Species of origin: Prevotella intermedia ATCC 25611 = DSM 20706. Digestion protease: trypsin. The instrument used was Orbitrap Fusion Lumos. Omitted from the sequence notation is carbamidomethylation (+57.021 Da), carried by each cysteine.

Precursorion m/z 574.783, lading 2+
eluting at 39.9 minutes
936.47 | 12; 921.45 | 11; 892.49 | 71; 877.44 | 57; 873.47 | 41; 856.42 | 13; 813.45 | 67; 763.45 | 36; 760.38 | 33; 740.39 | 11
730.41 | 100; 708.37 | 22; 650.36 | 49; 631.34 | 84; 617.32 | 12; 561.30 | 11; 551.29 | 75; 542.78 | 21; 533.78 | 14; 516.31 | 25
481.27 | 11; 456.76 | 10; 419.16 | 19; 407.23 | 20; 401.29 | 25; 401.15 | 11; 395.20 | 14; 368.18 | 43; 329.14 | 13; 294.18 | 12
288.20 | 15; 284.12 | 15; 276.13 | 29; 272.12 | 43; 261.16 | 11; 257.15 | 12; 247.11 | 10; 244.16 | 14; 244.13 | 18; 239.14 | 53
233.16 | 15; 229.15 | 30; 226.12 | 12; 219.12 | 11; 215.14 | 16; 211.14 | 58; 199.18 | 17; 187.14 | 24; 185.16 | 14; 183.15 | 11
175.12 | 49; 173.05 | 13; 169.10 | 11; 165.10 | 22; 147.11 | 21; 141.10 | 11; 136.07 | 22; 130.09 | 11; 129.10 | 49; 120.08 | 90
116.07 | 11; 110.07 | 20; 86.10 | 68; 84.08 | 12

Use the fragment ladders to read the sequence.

For precursor m/z 574.783 and charge 2+: neutral mass 1147.551 Da.

y ladder from the C-terminus, baseline water + proton = 19.018:
y1 175.12: +156.10 = R
y2 288.20: +113.08 = L/I
y3 401.29: +113.09 = L/I
y4 516.31: +115.02 = D
y5 631.34: +115.03 = D
y6 730.41: +99.07 = V
y7 877.44: +147.03 = M(+15.99)
End of the y ladder to MH+: 271.12 = perhaps D + R (order unknown)

From the N-terminus, the b series, with one proton (1.007) as its origin:
b2 173.05: +172.04 = perhaps D + G (order unknown)
b3 272.12: +99.07 = V
b4 419.16: +147.04 = M(+15.99)

Sequence with mass gaps: [gap 172.04]VM[+15.9949]VDDLLR. Leu and Ile weigh the same, so both are written L.

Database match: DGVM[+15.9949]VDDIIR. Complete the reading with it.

DG weighs 172.048, for the gap of 172.04.
Peptide mass: 1147.554 Da (calculated).

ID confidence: very high
Matched peaks: 86.10 [immonium L/I]; 173.05 [b2]; 175.12 [y1]; 244.13 [a3]; 272.12 [b3]; 288.20 [y2]; 401.15 [b4-H2O]; 401.29 [y3]; 419.16 [b4]; 516.31 [y4]; 542.78 [prec-CH4SO++]; 631.34 [y5]; 730.41 [y6]; 813.45 [y7-CH4SO]; 877.44 [y7]